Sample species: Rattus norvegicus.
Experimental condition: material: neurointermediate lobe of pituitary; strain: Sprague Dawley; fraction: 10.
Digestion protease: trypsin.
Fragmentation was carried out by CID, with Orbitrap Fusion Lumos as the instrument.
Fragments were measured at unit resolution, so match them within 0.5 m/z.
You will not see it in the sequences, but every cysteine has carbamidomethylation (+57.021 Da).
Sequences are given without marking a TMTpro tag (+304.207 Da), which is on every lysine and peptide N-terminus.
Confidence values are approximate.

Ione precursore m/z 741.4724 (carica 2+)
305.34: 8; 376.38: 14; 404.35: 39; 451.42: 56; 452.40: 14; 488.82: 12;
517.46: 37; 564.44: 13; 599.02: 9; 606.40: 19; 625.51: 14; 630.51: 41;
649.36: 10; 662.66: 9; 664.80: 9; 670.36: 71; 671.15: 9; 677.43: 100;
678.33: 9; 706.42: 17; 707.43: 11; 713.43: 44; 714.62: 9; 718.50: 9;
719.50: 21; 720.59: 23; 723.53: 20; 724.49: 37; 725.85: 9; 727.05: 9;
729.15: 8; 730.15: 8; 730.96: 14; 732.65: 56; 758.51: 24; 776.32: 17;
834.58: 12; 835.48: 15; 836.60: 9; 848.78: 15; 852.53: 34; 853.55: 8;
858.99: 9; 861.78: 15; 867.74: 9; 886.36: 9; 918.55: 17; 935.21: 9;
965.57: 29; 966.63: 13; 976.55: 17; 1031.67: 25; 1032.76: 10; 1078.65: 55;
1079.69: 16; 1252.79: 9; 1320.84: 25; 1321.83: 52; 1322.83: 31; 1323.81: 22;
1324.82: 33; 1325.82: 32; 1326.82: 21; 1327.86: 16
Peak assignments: {"732.65": "precursor-H2O++", "451.42": "y1", "1078.65": "y6", "630.51": "b3", "404.35": "b1", "517.46": "b2", "724.49": "y3", "852.53": "y4", "965.57": "y5", "1031.67": "b6", "758.51": "b4", "706.42": "y3-H2O", "918.55": "b5", "1079.69": "y6 isotope", "835.48": "y4-NH3", "376.38": "a1", "452.40": "y1 isotope", "564.44": "y2", "966.63": "y5 isotope", "834.58": "y4-H2O", "1032.76": "b6 isotope", "836.60": "y4-NH3 isotope", "853.55": "y4 isotope"}
Matches:
- VLLQCLK, probability 0.99
PTMs: only the fixed ones
Formula: C55[13C]14H122N12[15N]4O16S
Precursor mass error: +0.4 ppm
Backbone bonds with an ion: 6 of 6
Precursor neutral mass: 1480.930 Da
Order taken from the database: none